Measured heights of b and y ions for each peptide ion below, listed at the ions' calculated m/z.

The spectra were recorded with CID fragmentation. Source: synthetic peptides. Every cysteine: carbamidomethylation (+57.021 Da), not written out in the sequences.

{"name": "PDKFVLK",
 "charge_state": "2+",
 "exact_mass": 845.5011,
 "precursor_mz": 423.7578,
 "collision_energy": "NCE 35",
 "ions": [[147.113,35,"y1+"],[213.087,48,"b2+"],[244.629,5,"b4++"],[253.670,2,"y4++"],[260.197,27,"y2+"],[317.718,8,"y5++"],[341.182,25,"b3+"],[350.705,3,"b6++"],[359.265,19,"y3+"],[375.231,16,"y6++"],[488.250,25,"b4+"],[506.334,52,"y4+"],[587.319,35,"b5+"],[634.429,100,"y5+"],[700.403,97,"b6+"],[749.456,70,"y6+"]]}

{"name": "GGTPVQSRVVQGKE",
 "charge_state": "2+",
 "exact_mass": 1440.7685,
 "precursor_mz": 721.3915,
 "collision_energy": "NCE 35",
 "ions": [[276.155,8,"y2+"],[333.177,17,"y3+"],[392.209,2,"b8++"],[408.240,1,"y7++"],[441.743,2,"b9++"],[461.235,11,"y4+"],[515.786,4,"y9++"],[540.278,33,"b6+"],[560.304,9,"y5+"],[565.320,6,"y10++"],[583.817,4,"b12++"],[613.846,100,"y11++"],[627.310,4,"b7+"],[647.865,46,"b13++"],[659.372,5,"y6+"],[664.370,32,"y12++"],[692.881,5,"y13++"],[783.411,8,"b8+"],[815.473,7,"y7+"],[882.479,28,"b9+"],[902.505,17,"y8+"],[981.548,80,"b10+"],[1030.564,10,"y9+"],[1109.606,84,"b11+"],[1129.632,4,"y10+"],[1166.628,31,"b12+"],[1226.685,6,"y11+"]]}

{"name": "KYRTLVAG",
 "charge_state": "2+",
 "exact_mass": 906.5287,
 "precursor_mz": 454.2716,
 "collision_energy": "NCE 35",
 "ions": [[147.076,12,"y2+"],[246.145,3,"y3+"],[275.161,1,"b4++"],[331.703,5,"b5++"],[359.229,7,"y4+"],[381.237,79,"b6++"],[416.756,100,"b7++"],[448.267,5,"b3+"],[549.314,2,"b4+"],[616.378,9,"y6+"],[662.398,11,"b5+"],[761.467,28,"b6+"],[779.441,37,"y7+"]]}

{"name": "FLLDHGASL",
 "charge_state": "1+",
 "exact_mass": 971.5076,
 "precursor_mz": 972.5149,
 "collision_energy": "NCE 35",
 "ions": [[484.251,35,"y5+"],[489.271,3,"b4+"],[599.278,22,"y6+"],[626.330,51,"b5+"],[683.351,33,"b6+"],[712.362,22,"y7+"],[754.388,96,"b7+"],[825.446,2,"y8+"],[841.420,100,"b8+"]]}

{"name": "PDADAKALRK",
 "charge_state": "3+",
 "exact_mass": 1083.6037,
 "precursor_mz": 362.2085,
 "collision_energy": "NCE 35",
 "ions": [[213.087,5,"b2+"],[244.171,6,"y4++"],[284.124,3,"b3+"],[299.645,2,"b6++"],[308.219,3,"y5++"],[335.164,10,"b7++"],[343.737,100,"y6++"],[399.151,46,"b4+"],[401.251,2,"y7++"],[416.298,5,"y3+"],[436.769,11,"y8++"],[469.756,3,"b9++"],[470.188,4,"b5+"],[487.335,18,"y4+"],[494.283,26,"y9++"],[598.283,1,"b6+"]]}

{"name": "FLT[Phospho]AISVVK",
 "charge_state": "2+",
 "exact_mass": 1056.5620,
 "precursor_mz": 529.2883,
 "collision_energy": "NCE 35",
 "ions": [[246.181,10,"y2+"],[261.160,37,"b2+"],[273.186,1,"y5++"],[308.705,2,"y6++"],[345.250,16,"y3+"],[399.212,3,"y7++"],[432.282,75,"y4+"],[442.174,31,"b3+"],[513.211,11,"b4+"],[545.366,44,"y5+"],[616.403,53,"y6+"],[626.295,15,"b5+"],[713.327,2,"b6+"],[797.417,100,"y7+"],[812.395,6,"b7+"],[910.501,10,"y8+"],[911.464,7,"b8+"]]}

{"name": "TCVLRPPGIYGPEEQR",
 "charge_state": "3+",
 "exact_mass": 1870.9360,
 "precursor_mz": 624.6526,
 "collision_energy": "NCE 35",
 "ions": [[262.086,9,"b2+"],[303.178,3,"y2+"],[329.661,6,"y5++"],[358.172,3,"y6++"],[361.154,5,"b3+"],[432.220,2,"y3+"],[439.704,10,"y7++"],[441.237,2,"b8++"],[474.238,2,"b4+"],[497.779,9,"b9++"],[561.263,3,"y4+"],[573.283,3,"y10++"],[579.310,10,"b10++"],[607.821,14,"b11++"],[630.339,3,"b5+"],[658.315,10,"y5+"],[699.860,11,"y12++"],[715.337,11,"y6+"],[756.402,46,"y13++"],[785.390,2,"b14++"],[805.936,100,"y14++"],[849.419,1,"b15++"],[878.400,6,"y7+"],[881.466,2,"b8+"],[885.951,1,"y15++"],[994.550,6,"b9+"],[1157.614,1,"b10+"],[1214.635,1,"b11+"]]}

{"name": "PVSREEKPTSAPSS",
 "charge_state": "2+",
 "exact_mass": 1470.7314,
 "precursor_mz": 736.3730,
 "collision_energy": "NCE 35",
 "ions": [[290.135,42,"y3+"],[361.172,6,"y4+"],[440.262,5,"b4+"],[448.204,1,"y5+"],[462.251,2,"b8++"],[512.775,2,"b9++"],[549.251,3,"y6+"],[556.291,3,"b10++"],[569.304,14,"b5+"],[591.809,55,"b11++"],[594.796,2,"y11++"],[638.312,8,"y12++"],[640.336,13,"b12++"],[646.304,48,"y7+"],[683.852,21,"b13++"],[698.347,31,"b6+"],[774.399,14,"y8+"],[826.442,82,"b7+"],[903.442,7,"y9+"],[923.495,5,"b8+"],[1024.542,3,"b9+"],[1032.484,5,"y10+"],[1111.574,6,"b10+"],[1182.611,100,"b11+"],[1275.618,4,"y12+"],[1279.664,1,"b12+"]]}